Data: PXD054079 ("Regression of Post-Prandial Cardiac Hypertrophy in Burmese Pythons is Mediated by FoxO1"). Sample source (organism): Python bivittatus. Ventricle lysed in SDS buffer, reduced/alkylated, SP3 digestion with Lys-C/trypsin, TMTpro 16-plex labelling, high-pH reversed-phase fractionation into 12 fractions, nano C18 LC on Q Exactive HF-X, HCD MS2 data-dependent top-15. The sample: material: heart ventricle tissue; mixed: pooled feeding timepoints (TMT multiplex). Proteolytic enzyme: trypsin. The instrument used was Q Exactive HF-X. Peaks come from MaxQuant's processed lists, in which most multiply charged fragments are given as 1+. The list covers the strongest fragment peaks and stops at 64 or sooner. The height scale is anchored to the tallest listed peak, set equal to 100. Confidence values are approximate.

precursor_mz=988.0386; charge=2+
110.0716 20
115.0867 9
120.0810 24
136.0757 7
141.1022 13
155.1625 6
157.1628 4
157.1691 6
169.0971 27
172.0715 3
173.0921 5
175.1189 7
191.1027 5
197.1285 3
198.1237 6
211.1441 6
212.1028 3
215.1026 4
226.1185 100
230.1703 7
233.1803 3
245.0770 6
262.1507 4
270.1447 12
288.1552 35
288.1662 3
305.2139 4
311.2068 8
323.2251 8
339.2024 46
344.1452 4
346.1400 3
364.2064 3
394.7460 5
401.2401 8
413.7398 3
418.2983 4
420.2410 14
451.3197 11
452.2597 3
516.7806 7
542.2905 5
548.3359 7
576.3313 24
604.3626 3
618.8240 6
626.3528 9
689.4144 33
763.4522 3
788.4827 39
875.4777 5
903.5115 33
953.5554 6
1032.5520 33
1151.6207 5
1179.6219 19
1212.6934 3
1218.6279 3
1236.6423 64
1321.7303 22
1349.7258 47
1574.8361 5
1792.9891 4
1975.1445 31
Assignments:
mz,ion
191.1027,y2
288.1552,y3
401.2401,y4
626.3528,y6
420.2410,b1
576.3313,b3
689.4144,b4
788.4827,b5
903.5115,b6
1032.5520,b7
1179.6219,b8
1236.6423,b9
1349.7258,b10
1574.8361,b12
173.0921,y2-H2O
270.1447,y3-H2O
1218.6279,b9-H2O
548.3359,a3
1151.6207,a8
1321.7303,a10
141.1022,PA-CO internal
169.0971,PA internal
198.1237,PQ-CO internal
211.1441,LP internal
215.1026,VD internal
226.1185,PQ internal
245.0770,DE internal
339.2024,LPQ internal
344.1452,VDE internal
120.0810,immonium F
305.2139,intact tag
Likeliest peptide: (+304.21)-DGVLVDEFGLPQIPAT (near certain)
Modifications: a TMTpro tag on the N-terminus
Explained intensity: 76%
Cleavages seen: 12 of 15
Protein match: Charged multivesicular body protein 5 (CHMP5, A0A9F2RBQ1)
Location: 204-219
Measured neutral mass: 1974.063 Da
Order taken from the database: G2-V3, P11-Q12, A15-T16